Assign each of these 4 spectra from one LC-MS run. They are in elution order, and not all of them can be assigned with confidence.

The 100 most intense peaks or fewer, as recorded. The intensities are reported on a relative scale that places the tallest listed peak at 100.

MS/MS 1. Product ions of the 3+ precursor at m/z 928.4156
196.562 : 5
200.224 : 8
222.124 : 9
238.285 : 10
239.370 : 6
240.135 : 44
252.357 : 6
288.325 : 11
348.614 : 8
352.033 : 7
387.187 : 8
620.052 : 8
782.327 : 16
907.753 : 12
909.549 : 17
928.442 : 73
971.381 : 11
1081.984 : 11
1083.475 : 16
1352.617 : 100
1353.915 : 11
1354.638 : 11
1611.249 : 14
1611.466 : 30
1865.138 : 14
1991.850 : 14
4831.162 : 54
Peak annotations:
m/z 1083.475: y10
m/z 1352.617: y13
m/z 387.187: b3
m/z 240.135: b2-H2O
m/z 971.381: b9-H2O
Best candidate: EKEAEEGTDNAEKPTADETSTNSTTK - tentative, 60%; another sequence or form - tentative, 40%
Precursor neutral mass: 2782.225 Da

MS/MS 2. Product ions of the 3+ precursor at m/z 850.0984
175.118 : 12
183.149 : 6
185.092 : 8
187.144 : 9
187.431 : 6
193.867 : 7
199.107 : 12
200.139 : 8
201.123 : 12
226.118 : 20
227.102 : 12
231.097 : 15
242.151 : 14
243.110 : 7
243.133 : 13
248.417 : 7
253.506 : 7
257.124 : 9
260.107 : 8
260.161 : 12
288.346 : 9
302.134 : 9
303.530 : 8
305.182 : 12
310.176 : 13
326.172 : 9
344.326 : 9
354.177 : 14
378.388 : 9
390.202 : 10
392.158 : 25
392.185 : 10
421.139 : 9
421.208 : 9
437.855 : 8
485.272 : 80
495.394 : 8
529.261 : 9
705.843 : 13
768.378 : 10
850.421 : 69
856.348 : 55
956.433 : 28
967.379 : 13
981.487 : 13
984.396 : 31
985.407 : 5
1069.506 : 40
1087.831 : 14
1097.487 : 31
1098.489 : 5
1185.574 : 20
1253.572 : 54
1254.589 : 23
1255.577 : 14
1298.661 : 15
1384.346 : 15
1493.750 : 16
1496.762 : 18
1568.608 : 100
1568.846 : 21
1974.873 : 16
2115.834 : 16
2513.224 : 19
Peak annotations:
m/z 305.182: y3
m/z 856.348: y7
m/z 984.396: y8
m/z 1097.487: y9
m/z 1253.572: y11
m/z 231.097: b2
m/z 956.433: b8
m/z 1069.506: b9
m/z 200.139: y2-H2O
m/z 201.123: y2-NH3
m/z 967.379: y8-NH3
m/z 985.407: y8 M+1
m/z 1098.489: y9 M+1
Best candidate: TEQEKNPEILLGVLQC(cam)FDESAK - fairly confident, 90%
PTMs: carbamidomethylation on C16; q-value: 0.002; Protein: non-specific serine/threonine protein kinase (A0A3Q0KR59); Protein positions: 157-178; Precursor neutral mass: 2547.273 Da
Likely also present: LKLGEVVTTIPTIGFNVETVEYK (3+), giving y2 310.176, y6 768.378, y8 981.487, y10 1185.574, y11 1298.661, y13 1496.762

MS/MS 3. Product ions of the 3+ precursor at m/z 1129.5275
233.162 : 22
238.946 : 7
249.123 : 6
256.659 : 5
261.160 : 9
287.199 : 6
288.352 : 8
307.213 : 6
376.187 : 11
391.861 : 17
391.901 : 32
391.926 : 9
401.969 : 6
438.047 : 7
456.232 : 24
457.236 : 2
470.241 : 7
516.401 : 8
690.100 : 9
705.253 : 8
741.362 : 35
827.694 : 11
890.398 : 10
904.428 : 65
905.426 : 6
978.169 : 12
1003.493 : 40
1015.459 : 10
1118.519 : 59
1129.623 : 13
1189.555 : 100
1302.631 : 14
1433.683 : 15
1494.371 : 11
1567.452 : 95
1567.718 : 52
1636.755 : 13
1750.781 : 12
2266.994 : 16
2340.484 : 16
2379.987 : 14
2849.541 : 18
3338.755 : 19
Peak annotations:
m/z 456.232: y4
m/z 741.362: y7
m/z 904.428: y8
m/z 1003.493: y9
m/z 1118.519: y10
m/z 1189.555: y11
m/z 1302.631: y12
m/z 1433.683: y13
m/z 261.160: b2
m/z 376.187: b3
m/z 233.162: a2
m/z 249.123: int(TF)
m/z 470.241: int(PLVC(cam))
m/z 457.236: y4 M+1
m/z 905.426: y8 M+1
Best candidate: FLDTFTSQPLVC(cam)DLNSDMIADVYGEVSGHR - fairly confident, 90%
PTMs: carbamidomethylation on C12; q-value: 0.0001; Protein: T-cell immunomodulatory protein (A0A3Q0KUC6); Protein positions: 152-181; Precursor neutral mass: 3385.561 Da

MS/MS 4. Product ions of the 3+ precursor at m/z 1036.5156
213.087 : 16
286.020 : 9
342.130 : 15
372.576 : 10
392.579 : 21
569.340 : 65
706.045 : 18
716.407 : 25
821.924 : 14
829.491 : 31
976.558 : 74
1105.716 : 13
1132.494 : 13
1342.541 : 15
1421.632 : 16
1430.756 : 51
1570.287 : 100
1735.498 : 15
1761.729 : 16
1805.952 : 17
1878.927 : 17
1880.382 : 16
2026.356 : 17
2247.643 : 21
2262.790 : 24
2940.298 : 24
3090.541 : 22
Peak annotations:
m/z 569.340: y5
m/z 716.407: y6
m/z 829.491: y7
m/z 976.558: y8
m/z 1430.756: y12
m/z 342.130: int(PDE)
Best candidate: GSDVEM(ox)LQALQDFVQPDEIFIFPPISR - tentative, 60%; another sequence or form - tentative, 40%
Precursor neutral mass: 3106.525 Da

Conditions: Taxon: Schistosoma mansoni. Experimental condition: material: esophageal fragment; time: adult, 45 days after mouse infection. Protease used: trypsin.